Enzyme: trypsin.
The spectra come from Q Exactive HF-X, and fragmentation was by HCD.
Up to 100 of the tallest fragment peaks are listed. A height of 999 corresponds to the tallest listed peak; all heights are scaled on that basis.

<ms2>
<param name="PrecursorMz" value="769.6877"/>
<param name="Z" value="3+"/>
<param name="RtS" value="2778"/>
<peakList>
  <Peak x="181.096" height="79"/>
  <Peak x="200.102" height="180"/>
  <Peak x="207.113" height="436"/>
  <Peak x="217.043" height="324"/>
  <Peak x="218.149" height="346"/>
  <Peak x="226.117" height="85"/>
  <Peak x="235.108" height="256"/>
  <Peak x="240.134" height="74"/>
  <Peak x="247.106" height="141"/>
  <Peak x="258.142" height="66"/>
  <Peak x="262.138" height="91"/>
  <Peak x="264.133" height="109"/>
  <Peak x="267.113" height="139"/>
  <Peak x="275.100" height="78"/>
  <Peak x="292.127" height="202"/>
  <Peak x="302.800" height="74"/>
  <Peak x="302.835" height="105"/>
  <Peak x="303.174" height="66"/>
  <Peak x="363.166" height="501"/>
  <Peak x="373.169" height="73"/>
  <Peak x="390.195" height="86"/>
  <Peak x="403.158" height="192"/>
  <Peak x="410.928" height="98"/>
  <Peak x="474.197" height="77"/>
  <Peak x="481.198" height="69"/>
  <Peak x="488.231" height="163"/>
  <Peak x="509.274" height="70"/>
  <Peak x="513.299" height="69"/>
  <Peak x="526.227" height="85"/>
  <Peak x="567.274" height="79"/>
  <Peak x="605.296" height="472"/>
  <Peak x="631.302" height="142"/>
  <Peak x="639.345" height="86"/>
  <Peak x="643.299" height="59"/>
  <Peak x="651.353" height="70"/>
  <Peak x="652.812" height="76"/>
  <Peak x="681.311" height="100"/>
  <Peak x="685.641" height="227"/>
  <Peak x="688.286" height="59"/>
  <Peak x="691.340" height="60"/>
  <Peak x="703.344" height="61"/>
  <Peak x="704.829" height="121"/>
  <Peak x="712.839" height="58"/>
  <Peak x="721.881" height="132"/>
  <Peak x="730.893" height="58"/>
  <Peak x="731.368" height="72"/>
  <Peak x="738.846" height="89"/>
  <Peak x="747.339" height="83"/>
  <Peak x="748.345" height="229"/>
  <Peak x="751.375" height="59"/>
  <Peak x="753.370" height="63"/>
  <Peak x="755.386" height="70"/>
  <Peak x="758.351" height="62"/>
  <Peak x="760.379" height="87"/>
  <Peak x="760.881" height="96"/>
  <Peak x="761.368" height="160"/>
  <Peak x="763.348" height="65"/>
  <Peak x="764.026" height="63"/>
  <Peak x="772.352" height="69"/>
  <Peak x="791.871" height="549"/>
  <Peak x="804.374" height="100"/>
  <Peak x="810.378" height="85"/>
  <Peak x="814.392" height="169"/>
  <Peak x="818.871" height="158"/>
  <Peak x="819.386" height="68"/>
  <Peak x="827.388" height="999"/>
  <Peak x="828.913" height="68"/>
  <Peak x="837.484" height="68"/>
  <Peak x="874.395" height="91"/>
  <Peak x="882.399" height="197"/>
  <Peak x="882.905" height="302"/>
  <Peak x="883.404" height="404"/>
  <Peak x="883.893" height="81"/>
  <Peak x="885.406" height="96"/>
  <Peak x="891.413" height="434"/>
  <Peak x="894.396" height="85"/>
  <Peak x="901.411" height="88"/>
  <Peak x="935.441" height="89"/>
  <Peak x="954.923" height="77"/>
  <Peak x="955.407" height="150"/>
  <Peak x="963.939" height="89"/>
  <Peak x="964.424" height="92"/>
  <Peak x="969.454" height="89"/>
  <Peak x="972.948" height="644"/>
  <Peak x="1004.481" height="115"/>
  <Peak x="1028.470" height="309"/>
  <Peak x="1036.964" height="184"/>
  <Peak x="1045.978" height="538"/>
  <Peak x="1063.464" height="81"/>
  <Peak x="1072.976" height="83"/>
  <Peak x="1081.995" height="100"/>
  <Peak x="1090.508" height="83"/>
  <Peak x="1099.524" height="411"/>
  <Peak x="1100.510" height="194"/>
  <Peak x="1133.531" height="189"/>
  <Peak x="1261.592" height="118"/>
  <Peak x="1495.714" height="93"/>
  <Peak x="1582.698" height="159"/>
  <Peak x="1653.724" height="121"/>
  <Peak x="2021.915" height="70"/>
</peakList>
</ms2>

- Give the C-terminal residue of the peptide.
  That is lysine (K).

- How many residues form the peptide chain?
  Peptide length = 19 residues.

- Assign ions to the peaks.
  390.195	y3 +NEK
804.374	y6 +REE
1004.481	y8 +SL
1133.531	y9 +E
567.274	y9²⁺
1261.592	y10 +Q
631.302	y10²⁺
704.829	y11²⁺ +F
1495.714	y12 +S
748.345	y12²⁺
1582.698	y13 +S
791.871	y13²⁺
827.388	y14²⁺ +A
891.413	y15²⁺ +Q
972.948	y16²⁺ +Y
1036.964	y17²⁺ +Q
235.108	b2 +YA
363.166	b3 +Q
526.227	b4 +Y
258.142	y2-H2O
373.169	y3-NH3
818.871	y14-NH3²⁺
882.399	y15-H2O²⁺
882.905	y15-NH3²⁺
963.939	y16-H2O²⁺
964.424	y16-NH3²⁺
1028.470	y17-NH3²⁺
207.113	a2
764.026	precursor-NH3³⁺
200.102	internal AQ
264.133	internal QY-CO
292.127	internal QY
883.404	y15-NH3²⁺ iso1

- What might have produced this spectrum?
  1) YAQYQASSFQESLREENEK | 99%

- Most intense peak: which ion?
  m/z: 827.388 | Ion: y14²⁺ | Description: the last 14 residues (ASSFQESLREENEK), charge 2+

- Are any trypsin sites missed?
  missed=1; after R14.

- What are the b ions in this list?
  b2, b3 and b4.

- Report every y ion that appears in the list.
  y3, y6, y8, y9, y10, y11, y12, y13, y14, y15, y16 and y17.